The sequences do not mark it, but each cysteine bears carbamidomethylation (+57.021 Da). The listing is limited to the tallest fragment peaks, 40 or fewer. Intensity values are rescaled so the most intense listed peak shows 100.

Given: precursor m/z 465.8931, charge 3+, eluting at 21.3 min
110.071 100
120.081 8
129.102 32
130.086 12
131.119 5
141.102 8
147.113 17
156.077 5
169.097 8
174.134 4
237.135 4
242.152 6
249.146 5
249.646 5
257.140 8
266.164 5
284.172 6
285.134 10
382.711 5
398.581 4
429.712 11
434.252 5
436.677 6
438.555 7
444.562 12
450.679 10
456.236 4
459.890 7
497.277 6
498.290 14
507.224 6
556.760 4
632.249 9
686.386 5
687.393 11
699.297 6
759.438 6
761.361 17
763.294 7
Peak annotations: 147.113 = y1 +K, 284.172 = y2 +H, 382.711 = y6(2+), 285.134 = b2 +HF, 632.249 = b5 +AM(ox)E, 763.294 = b6 +M, 450.679 = b7(2+) +H, 507.224 = b8(2+) +I, 556.760 = b9(2+) +V, 129.102 = y1-H2O, 130.086 = y1-NH3, 266.164 = y2-H2O, 699.297 = b6-CH4SO, 257.140 = a2, 444.562 = parent-CH4SO(3+), 459.890 = parent-H2O(3+), 237.135 = int VH, 110.071 = Imm-H, 120.081 = Imm-F
Shortlist:
  HFAM(ox)EMHIVHK: highly likely, 90%
  HFAMEM(ox)HIVHK: less likely, 10%
The site of the modification is ambiguous.
PTMs: oxidation on M4 | Intensity explained: 65% | Bonds covered: 7 of 10 | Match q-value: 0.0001 | Observed mass: 1394.657 Da

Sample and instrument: The study's record names Homo sapiens and Mus musculus. Sample conditions: strain: C57BL/6; material: cerebellum; genotype: Sacs knockout; extract: whole tissue lysate (8 M urea); method: Orbitrap Exploris 480. Enzyme: trypsin. Fragmentation by HCD.